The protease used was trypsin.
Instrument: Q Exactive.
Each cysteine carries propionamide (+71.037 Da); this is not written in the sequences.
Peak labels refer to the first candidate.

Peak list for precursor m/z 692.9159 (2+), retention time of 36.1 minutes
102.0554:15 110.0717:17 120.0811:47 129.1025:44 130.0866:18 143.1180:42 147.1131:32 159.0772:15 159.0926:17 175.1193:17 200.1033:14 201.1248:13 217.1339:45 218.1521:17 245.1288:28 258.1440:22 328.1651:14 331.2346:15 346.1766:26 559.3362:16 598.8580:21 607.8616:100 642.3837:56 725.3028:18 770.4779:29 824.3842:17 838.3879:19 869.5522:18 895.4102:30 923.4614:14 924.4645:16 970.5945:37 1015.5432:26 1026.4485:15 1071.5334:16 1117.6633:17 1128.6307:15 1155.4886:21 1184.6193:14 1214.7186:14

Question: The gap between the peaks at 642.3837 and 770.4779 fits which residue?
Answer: That is a gap of 128.0942, so it matches lysine (K) (residue mass 128.0950).

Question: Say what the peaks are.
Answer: 147.1131 = y1 +K | 218.1521 = y2 +A | 331.2346 = y3 +L | 642.3837 = y6 +PVD | 770.4779 = y7 +K | 869.5522 = y8 +V | 970.5945 = y9 +T | 1117.6633 = y10 +F | 559.3362 = y10(2+) | 1214.7186 = y11 +P | 607.8616 = y11(2+) | 129.1025 = y1-H2O | 130.0866 = y1-NH3 | 201.1248 = y2-NH3 | 598.8580 = y11-H2O(2+) | 143.1180 = a2 | 217.1339 = internal PF-CO | 245.1288 = internal PF | 328.1651 = internal PFT-H2O | 346.1766 = internal PFT | 120.0811 = Imm-F

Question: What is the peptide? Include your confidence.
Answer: GIPFTVKPVDLAK (0.99)

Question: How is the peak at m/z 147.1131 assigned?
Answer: m/z 147.1131 is assigned as y1, that is, the last residue (K), charge 1+.

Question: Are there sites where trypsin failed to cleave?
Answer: Count: 0.